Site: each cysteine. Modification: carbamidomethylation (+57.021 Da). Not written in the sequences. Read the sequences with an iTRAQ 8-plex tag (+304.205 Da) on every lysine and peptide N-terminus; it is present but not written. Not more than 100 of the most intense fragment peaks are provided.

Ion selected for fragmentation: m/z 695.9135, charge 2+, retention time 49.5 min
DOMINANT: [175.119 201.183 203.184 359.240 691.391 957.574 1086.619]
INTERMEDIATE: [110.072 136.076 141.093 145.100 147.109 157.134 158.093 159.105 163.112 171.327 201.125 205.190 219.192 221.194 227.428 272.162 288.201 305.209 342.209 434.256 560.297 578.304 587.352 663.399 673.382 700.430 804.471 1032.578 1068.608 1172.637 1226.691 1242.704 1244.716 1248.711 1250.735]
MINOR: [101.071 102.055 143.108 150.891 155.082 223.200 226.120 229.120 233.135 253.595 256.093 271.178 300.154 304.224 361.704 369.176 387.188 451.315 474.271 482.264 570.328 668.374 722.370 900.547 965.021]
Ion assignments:
175.119: y1 +R
288.201: y2 +I
359.240: y3 +A
474.271: y4 +D
587.352: y5 +L
700.430: y6 +I
900.547: y8 +SI
957.574: y9 +G
434.256: b1 +E
578.304: b3 +GS
691.391: b4 +I
804.471: b5 +I
1032.578: b7 +LD
158.093: y1-NH3
271.178: y2-NH3
342.209: y3-NH3
570.328: y5-NH3
560.297: b3-H2O
673.382: b4-H2O
663.399: a4
201.125: SI internal
300.154: LDA internal
102.055: immonium E
Ranked matches:
  EGSIILDAIR 99%
Calculated mass: 1389.8134 Da
Error: -0.7 ppm
Share of listed intensity explained: 44%
Bonds covered: 9 of 9
Residues whose order the peaks leave open: none

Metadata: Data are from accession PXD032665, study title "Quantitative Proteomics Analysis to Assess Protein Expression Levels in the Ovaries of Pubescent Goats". The specimen is from Capra hircus. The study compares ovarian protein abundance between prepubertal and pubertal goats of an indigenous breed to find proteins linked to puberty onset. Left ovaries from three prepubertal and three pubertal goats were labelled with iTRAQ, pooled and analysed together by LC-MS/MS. Recorded for this sample: strain: Anhui white goat; material: ovary; itraq mix: prepubertal and pubertal ovaries. Peptides were generated by digestion with trypsin. Measurements were performed with Q Exactive HF as the instrument.